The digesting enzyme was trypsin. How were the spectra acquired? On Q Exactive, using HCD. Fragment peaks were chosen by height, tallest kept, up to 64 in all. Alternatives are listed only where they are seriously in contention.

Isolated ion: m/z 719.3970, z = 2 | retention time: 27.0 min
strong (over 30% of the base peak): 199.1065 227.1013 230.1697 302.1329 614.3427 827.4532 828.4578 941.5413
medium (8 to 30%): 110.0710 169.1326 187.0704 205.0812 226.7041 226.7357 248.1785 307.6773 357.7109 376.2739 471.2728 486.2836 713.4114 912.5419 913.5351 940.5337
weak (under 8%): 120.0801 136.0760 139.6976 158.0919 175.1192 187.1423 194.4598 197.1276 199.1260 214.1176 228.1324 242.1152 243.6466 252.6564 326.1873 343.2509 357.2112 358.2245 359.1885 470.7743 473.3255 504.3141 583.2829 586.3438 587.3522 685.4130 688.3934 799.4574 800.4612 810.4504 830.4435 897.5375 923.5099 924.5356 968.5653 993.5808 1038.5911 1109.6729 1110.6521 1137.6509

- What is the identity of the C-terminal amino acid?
  Glycine, i.e. G.

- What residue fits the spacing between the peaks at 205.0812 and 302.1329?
  Difference 97.0517, in line with proline (P) (residue mass 97.0528).

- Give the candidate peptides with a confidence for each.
  (+229.16)-GAQQVNLPVPEG, 0.99

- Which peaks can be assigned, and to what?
  205.0812 [y2], 302.1329 [y3], 358.2245 [b2], 486.2836 [b3], 614.3427 [b4], 713.4114 [b5], 827.4532 [b6], 940.5337 [b7], 187.0704 [y2-H2O], 923.5099 [b7-NH3], 586.3438 [a4], 685.4130 [a5], 799.4574 [a6], 912.5419 [a7], 230.1697 [intact tag]

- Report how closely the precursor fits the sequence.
  The calculated m/z equals 719.3986; accordingly, the error equals -2.2 ppm.